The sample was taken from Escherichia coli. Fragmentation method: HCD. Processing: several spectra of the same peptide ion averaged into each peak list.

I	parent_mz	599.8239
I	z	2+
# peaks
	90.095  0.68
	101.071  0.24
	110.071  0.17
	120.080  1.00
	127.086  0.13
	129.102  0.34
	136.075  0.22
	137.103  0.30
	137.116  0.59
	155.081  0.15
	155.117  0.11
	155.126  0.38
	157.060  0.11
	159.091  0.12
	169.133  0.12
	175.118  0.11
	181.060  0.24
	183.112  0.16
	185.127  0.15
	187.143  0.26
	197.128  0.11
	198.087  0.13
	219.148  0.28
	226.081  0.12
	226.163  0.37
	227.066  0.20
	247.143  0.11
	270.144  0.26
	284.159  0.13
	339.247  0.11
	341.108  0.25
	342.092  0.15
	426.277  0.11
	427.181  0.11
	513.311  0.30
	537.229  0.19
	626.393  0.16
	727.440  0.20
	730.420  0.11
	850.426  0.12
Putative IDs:
#1 QDDLTISSLAK(+8) - very high
Calculated mass: 1197.6332 Da; Backbone bonds with an ion: 7 of 10; Organism: Escherichia coli
Fragment annotation: 101.071 is a1; 137.116 is y1-H2O; 155.126 is y1; 226.081 is b2-H2O; 226.163 is y2; 227.066 is b2-NH3; 339.247 is y3; 341.108 is b3-H2O; 342.092 is b3-NH3; 426.277 is y4; 513.311 is y5; 626.393 is y6; 727.440 is y7